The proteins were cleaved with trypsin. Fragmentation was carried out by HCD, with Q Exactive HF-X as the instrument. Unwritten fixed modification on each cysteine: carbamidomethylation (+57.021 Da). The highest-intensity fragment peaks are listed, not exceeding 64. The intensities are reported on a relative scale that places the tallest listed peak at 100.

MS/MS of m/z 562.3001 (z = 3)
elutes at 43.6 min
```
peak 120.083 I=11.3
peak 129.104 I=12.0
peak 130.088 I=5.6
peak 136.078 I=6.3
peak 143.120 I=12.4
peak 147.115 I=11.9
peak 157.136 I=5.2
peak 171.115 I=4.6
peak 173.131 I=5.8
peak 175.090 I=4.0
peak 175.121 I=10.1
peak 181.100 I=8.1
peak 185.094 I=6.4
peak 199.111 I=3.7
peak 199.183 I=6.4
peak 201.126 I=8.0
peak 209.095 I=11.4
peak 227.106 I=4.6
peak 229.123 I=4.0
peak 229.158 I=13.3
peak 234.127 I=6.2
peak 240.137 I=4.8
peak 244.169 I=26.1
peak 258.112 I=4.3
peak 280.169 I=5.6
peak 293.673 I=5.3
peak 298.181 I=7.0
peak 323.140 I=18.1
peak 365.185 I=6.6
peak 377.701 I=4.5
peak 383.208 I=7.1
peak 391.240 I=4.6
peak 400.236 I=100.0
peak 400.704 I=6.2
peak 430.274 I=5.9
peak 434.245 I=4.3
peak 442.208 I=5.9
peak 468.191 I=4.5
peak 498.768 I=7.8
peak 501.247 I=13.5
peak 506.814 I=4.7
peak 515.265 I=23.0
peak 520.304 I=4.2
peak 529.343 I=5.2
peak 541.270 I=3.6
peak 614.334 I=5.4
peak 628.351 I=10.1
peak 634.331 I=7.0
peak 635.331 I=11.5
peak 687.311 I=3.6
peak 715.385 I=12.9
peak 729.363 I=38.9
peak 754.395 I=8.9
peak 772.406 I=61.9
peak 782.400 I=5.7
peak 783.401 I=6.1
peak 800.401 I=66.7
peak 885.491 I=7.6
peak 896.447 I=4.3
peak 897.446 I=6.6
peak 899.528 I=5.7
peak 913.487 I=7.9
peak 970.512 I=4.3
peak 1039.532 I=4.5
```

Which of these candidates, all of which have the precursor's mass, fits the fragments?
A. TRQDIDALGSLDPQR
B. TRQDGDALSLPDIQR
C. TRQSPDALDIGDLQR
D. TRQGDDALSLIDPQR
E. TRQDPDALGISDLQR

Answer A: TRQDIDALGSLDPQR. Matched b and y ions by option: 15 for A, 3 for B, 1 for C, 4 for D and 3 for E.

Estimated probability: 99%
Peak annotations:
175.12  y1
400.24  y3
515.27  y4
628.35  y5
715.39  y6
772.41  y7
885.49  y8
501.25  b4
614.33  b5
729.36  b6
365.19  b6 2+
800.40  b7
400.70  b7 2+
913.49  b8
970.51  b9
383.21  y3-NH3
754.40  y7-H2O
377.70  y7-H2O 2+
434.25  y8-H2O 2+
1039.53  b10-H2O
634.33  b12-H2O 2+
143.12  internal-LG-CO
171.12  internal-LG
173.13  internal-SL-CO
201.13  internal-SL
229.12  internal-DI